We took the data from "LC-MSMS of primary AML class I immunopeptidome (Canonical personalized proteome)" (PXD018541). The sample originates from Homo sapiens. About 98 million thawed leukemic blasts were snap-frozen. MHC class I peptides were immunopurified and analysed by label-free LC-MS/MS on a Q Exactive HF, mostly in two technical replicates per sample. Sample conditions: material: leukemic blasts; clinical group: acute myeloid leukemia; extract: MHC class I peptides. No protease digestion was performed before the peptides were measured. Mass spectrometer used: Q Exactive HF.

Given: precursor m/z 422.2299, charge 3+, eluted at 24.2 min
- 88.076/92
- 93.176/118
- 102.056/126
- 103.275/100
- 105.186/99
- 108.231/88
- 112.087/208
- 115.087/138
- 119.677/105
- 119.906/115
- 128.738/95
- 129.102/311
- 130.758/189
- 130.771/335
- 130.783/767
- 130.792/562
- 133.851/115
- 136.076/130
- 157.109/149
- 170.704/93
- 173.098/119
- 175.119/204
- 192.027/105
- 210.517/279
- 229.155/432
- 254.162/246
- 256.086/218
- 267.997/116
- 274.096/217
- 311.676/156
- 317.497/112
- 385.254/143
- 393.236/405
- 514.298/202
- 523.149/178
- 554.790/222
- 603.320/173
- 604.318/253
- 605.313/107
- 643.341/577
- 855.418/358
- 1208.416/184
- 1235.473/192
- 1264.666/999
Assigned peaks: 229.155 = y2, 385.254 = y3, 514.298 = y4, 643.341 = y5, 855.418 = y7, 554.790 = y9(2+), 254.162 = b2, 311.676 = b5(2+), 393.236 = b3-17, 605.313 = b5-17, 102.056 = imm(E), 112.087 = imm(R-17)
Best match: RPRPDEERPL (secure, 99%)
Mods: none; Molecular formula: C53H89N19O17; Calculated mass: 1263.6684 Da; Backbone bonds with an ion: 7 of 9; Protein match: RAS protein activator like-3 (RASAL3, Q86YV0); Precursor neutral mass: 1263.668 Da; Order taken from the database: P4-D5, P9-L10